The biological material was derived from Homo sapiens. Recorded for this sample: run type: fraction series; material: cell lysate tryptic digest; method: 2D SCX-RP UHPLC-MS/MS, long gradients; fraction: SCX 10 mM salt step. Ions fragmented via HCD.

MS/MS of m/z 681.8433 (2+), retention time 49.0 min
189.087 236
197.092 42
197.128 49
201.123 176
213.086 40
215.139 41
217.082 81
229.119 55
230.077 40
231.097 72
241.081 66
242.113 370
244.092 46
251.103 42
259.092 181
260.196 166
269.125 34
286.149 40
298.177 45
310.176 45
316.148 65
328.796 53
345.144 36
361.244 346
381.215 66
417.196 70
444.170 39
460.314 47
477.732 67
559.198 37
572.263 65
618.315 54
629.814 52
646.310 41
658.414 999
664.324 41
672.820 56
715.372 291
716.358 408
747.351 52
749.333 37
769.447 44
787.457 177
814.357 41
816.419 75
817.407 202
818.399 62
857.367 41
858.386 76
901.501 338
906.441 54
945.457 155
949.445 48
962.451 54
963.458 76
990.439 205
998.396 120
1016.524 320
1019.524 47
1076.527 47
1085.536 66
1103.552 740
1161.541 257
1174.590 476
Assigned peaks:
m/z 260.20: y2 +IK
m/z 361.24: y3 +T
m/z 460.31: y4 +V
m/z 658.41: y6 +PT
m/z 787.46: y7 +Q(+0.98)
m/z 901.50: y8 +N
m/z 1016.52: y9 +D
m/z 1103.55: y10 +S
m/z 1174.59: y11 +A
m/z 189.09: b2 +ST
m/z 769.45: y7-H2O
m/z 1085.54: y10-H2O
m/z 629.81: y12-NH3²⁺
m/z 242.11: b3-H2O
m/z 444.17: b5-H2O
m/z 559.20: b6-NH3
m/z 197.13: int(TI-H2O)
m/z 201.12: int(TV)
m/z 215.14: int(TI)
m/z 230.08: int(DN)
m/z 244.09: int(NQ(+0.98))
m/z 298.18: int(PTV)
Call: STASDNQ(+0.98)PTVTIK (95%)
Modified residues: deamidation on Q7
Molecular formula: C56H95N15O24
Theoretical neutral mass: 1361.6674 Da
Mass error: +3.4 ppm
Bond coverage: 9 of 12
Protein: Endoplasmic reticulum chaperone BiP (HSPA5, P11021)
Species: Homo sapiens
Residues whose order the peaks leave open: S1-T2, P8-T9, I12-K13